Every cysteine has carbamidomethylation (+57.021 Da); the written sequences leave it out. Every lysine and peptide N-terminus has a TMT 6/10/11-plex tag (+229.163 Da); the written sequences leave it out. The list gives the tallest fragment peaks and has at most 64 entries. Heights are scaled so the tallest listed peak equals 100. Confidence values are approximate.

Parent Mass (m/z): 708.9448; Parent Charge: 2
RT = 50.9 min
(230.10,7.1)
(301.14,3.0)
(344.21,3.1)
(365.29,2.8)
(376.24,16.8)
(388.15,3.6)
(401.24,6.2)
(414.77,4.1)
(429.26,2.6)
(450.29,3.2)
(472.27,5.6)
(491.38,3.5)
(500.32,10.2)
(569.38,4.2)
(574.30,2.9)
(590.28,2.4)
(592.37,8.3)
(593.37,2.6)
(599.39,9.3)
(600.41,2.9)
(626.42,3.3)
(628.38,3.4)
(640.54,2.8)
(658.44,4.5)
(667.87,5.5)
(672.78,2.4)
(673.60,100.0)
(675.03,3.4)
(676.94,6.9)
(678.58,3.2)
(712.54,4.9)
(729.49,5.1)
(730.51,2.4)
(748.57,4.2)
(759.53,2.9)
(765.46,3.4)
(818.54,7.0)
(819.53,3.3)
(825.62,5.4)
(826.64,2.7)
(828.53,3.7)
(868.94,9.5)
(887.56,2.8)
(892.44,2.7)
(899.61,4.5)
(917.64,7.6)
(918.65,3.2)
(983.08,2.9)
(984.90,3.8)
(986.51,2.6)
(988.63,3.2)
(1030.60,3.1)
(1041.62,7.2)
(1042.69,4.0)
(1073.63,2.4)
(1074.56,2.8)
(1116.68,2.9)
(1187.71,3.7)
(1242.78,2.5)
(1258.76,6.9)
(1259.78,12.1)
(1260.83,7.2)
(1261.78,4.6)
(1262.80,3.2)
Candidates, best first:
- NGVVLITDK, secure
PTMs: only the fixed ones | Elemental formula: C58[13C]8H115N13[15N]2O18 | Calculated mass: 1415.8754 Da | Share of listed intensity explained: 32% | Taxon: Pelagomonas calceolata | Measured neutral mass: 1415.875 Da
Explained peaks:
(230.10,7.1) unassigned
(301.14,3.0) unassigned
(344.21,3.1) b(1)
(365.29,2.8) unassigned
(376.24,16.8) y(1)
(388.15,3.6) unassigned
(401.24,6.2) b(2)
(414.77,4.1) unassigned
(429.26,2.6) unassigned
(450.29,3.2) unassigned
(472.27,5.6) a(3)
(491.38,3.5) y(2)
(500.32,10.2) b(3)
(569.38,4.2) unassigned
(574.30,2.9) y(3)-H2O
(590.28,2.4) unassigned
(592.37,8.3) y(3)
(593.37,2.6) y(3) isotope
(599.39,9.3) b(4)
(600.41,2.9) b(4) isotope
(626.42,3.3) unassigned
(628.38,3.4) unassigned
(640.54,2.8) unassigned
(658.44,4.5) unassigned
(667.87,5.5) unassigned
(672.78,2.4) unassigned
(673.60,100.0) unassigned
(675.03,3.4) unassigned
(676.94,6.9) unassigned
(678.58,3.2) unassigned
(712.54,4.9) b(5)
(729.49,5.1) unassigned
(730.51,2.4) unassigned
(748.57,4.2) unassigned
(759.53,2.9) unassigned
(765.46,3.4) unassigned
(818.54,7.0) y(5)
(819.53,3.3) y(5) isotope
(825.62,5.4) b(6)
(826.64,2.7) b(6) isotope
(828.53,3.7) unassigned
(868.94,9.5) unassigned
(887.56,2.8) unassigned
(892.44,2.7) unassigned
(899.61,4.5) y(6)-H2O
(917.64,7.6) y(6)
(918.65,3.2) y(6) isotope
(983.08,2.9) unassigned
(984.90,3.8) unassigned
(986.51,2.6) unassigned
(988.63,3.2) unassigned
(1030.60,3.1) unassigned
(1041.62,7.2) b(8)
(1042.69,4.0) b(8) isotope
(1073.63,2.4) y(8)
(1074.56,2.8) unassigned
(1116.68,2.9) unassigned
(1187.71,3.7) unassigned
(1242.78,2.5) unassigned
(1258.76,6.9) unassigned
(1259.78,12.1) unassigned
(1260.83,7.2) unassigned
(1261.78,4.6) unassigned
(1262.80,3.2) unassigned

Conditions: This sample is of Pelagomonas calceolata origin. Recorded for this sample: strain: CCMP1756; material: cells; medium: Aquil synthetic seawater; mixed conditions: iron replete, deplete and resupply at high and low light, day and night, plus pooled reference; fraction: 3. The digest was prepared with trypsin. Mass spectrometer: LTQ Orbitrap Velos. Fragmentation method: CID. Fragment m/z values are accurate only to about 0.5.